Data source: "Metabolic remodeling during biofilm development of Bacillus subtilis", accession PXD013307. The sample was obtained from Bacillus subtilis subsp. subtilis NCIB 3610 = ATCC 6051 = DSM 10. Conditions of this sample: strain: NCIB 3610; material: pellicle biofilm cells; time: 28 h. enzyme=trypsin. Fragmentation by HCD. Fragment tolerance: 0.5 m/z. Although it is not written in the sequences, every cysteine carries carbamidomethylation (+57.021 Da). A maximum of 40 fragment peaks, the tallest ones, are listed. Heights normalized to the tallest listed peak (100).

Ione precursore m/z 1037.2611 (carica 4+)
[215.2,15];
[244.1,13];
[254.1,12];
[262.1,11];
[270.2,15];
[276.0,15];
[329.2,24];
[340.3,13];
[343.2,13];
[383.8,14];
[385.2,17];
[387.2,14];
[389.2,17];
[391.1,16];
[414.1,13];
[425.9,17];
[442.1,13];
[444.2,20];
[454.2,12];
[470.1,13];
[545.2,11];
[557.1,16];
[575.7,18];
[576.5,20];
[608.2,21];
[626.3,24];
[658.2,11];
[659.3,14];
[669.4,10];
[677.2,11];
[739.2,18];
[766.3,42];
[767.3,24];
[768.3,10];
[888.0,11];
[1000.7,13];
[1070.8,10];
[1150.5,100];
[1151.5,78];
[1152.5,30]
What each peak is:
b2 215.2
y2-H2O 244.1
y2 262.1
b3 329.2
y6^2 383.8
y3 391.1
b4 442.1
b5 557.1
y10^2 575.7
b6 658.2
y5 669.4
y6 766.3
y6 M+1 767.3
y10 1150.5
y10 M+1 1151.5
Candidate: TINIDTGCVFGNQLTGFRFPEIETVSVPSSLPYDESR
Match probability: 90%
Modified residues: only the fixed ones; Monoisotopic mass: 4145.0052 Da; Error: +2.4 ppm; Explained intensity: 51%; Bonds covered: 10 of 36; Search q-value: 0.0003; From protein: Bis(5'-nucleosyl)-tetraphosphatase PrpE [asymmetrical] (prpE, O31614); Species: Bacillus subtilis